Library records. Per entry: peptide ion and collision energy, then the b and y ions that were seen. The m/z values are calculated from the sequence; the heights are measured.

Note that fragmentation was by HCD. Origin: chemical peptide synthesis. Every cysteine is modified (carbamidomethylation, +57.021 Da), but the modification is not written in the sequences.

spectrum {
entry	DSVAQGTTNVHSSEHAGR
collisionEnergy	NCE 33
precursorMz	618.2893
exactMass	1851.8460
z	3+
   Product m/z      Rel. Int.     annotation
============================================
       175.119           0.03             y1
       203.066           0.23             b2
       232.140           0.07             y2
       302.135           0.28             b3
       303.178           0.07             y3
       373.172           0.17             b4
       440.236           0.13             y4
       440.705           0.15          y8^2+
       490.239           0.05          y9^2+
       547.260           0.07         y10^2+
       569.279           0.04             y5
       597.784           0.13         y11^2+
       648.308           0.14         y12^2+
       656.311           0.14             y6
       659.299           0.05             b7
       676.819           1.00         y13^2+
       740.848           0.20         y14^2+
       743.343           0.44             y7
       776.367           0.92         y15^2+
       825.901           0.08         y16^2+
       880.402           0.60             y8
       979.470           0.10             y9
      1093.513           0.08            y10
      1194.561           0.06            y11
      1295.609           0.01            y12
      1352.630           0.04            y13
}

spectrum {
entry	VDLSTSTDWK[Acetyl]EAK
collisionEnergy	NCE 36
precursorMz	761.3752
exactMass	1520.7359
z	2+
   Product m/z      Rel. Int.     annotation
============================================
       147.113           0.15             y1
       215.103           1.00             b2
       218.150           0.21             y2
       328.187           0.18             b3
       347.193           0.30             y3
       415.219           0.05             b4
       517.298           0.70             y4
       703.377           0.72             y5
       818.404           0.36             y6
       919.452           0.40             y7
      1006.484           0.74             y8
      1107.532           0.49             y9
      1194.564           0.60            y10
      1307.648           0.04            y11
      1422.675           0.10            y12
}

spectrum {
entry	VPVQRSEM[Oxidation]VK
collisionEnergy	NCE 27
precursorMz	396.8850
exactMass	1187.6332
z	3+
   Product m/z      Rel. Int.     annotation
============================================
       147.113           0.05             y1
       197.128           0.05             b2
       246.181           0.02             y2
       447.229           0.15          y7^2+
       472.237           0.02          b8^2+
       496.763           0.36          y8^2+
       545.290           1.00          y9^2+
       893.451           0.01             y7
       943.467           0.02             b8
}

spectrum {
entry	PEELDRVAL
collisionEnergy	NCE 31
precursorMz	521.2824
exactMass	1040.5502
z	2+
   Product m/z      Rel. Int.     annotation
============================================
       132.102           0.19             y1
       203.139           0.07             y2
       227.103           0.47             b2
       356.145           0.18             b3
       370.682           0.13          b6^2+
       420.217           0.09          b7^2+
       455.735           0.17          b8^2+
       458.309           0.13             y4
       573.336           0.16             y5
       686.420           0.29             y6
       815.462           1.00             y7
       944.505           0.90             y8
}

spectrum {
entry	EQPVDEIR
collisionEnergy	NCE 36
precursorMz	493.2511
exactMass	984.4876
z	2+
   Product m/z      Rel. Int.     annotation
============================================
       175.119           0.13             y1
       258.108           0.07             b2
       288.203           0.26             y2
       364.701           0.15          y6^2+
       417.246           0.20             y3
       532.273           0.37             y4
       631.341           0.26             y5
       728.394           1.00             y6
}

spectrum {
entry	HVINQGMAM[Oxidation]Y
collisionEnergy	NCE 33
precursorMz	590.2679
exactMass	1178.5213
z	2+
   Product m/z      Rel. Int.     annotation
============================================
       182.081           0.47             y1
       237.135           0.47             b2
       296.664           0.13          b5^2+
       325.174           0.61          b6^2+
       329.117           0.50             y2
       350.219           0.17             b3
       390.695           0.22          b7^2+
       400.154           0.15             y3
       426.213           0.09          b8^2+
       464.262           0.12             b4
       592.320           0.18             b5
       649.342           1.00             b6
       780.382           0.67             b7
       851.419           0.86             b8
       998.455           0.13             b9
}

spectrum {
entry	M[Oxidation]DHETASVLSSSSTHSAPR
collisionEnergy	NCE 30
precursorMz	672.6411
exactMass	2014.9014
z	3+
   Product m/z      Rel. Int.     annotation
============================================
       272.172           0.06             y2
       284.154           0.25          y5^2+
       334.677           0.06          y6^2+
       343.209           0.12             y3
       378.193           0.12          y7^2+
       400.129           0.12             b3
       421.709           0.19          y8^2+
       430.241           0.50             y4
       444.182           0.12          b8^2+
       465.225           0.06          y9^2+
       500.724           0.31          b9^2+
       508.741           0.62         y10^2+
       529.171           0.25             b4
       544.240           0.06         b10^2+
       565.283           0.25         y11^2+
       567.300           0.44             y5
       668.347           0.31             y6
       701.256           0.12             b6
       744.376           0.25         y15^2+
       755.379           0.50             y7
       788.288           0.44             b7
       793.841           0.12         b15^2+
       808.897           0.12         y16^2+
       837.357           0.06         b16^2+
       842.411           0.44             y8
       887.356           0.88             b8
       929.444           0.50             y9
      1000.440           0.31             b9
      1016.476           1.00            y10
      1129.560           0.25            y11
}

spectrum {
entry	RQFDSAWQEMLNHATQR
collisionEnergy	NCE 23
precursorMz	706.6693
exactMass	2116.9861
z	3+
   Product m/z      Rel. Int.     annotation
============================================
       574.760           0.01          b9^2+
       612.321           0.03             y5
       707.338           1.00         y11^2+
       726.364           0.02             y6
}

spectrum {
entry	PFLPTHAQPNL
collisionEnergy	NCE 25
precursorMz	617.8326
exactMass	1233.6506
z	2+
   Product m/z      Rel. Int.     annotation
============================================
       245.128           0.73             b2
       246.145           0.04             y2
       343.198           0.86             y3
       358.213           0.45             b3
       446.737           0.16          b8^2+
       471.256           0.04             y4
       495.264           0.06          b9^2+
       495.772           0.06          y9^2+
       542.293           0.01             y5
       552.285           0.35         b10^2+
       679.352           0.04             y6
       693.372           0.07             b6
       764.409           0.09             b7
       780.400           0.03             y7
       877.453           0.84             y8
       892.468           1.00             b8
       990.537           0.40             y9
      1103.563           0.02            b10
      1137.605           0.12            y10
}

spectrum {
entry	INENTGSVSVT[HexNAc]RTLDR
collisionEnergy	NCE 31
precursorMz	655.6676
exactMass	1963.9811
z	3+
   Product m/z      Rel. Int.     annotation
============================================
       175.119           0.19             y1
       228.134           0.32             b2
       357.177           0.10             b3
       471.220           0.02             b4
       482.757           0.01          y6^2+
       504.278           0.01             y4
       532.291           0.01          y7^2+
       572.267           0.02             b5
       575.807           0.08          y8^2+
       625.341           0.06          y9^2+
       668.857           0.10         y10^2+
       697.368           0.57         y11^2+
       747.892           0.47         y12^2+
       804.913           0.68         y13^2+
       869.434           1.00         y14^2+
       926.456           0.69         y15^2+
}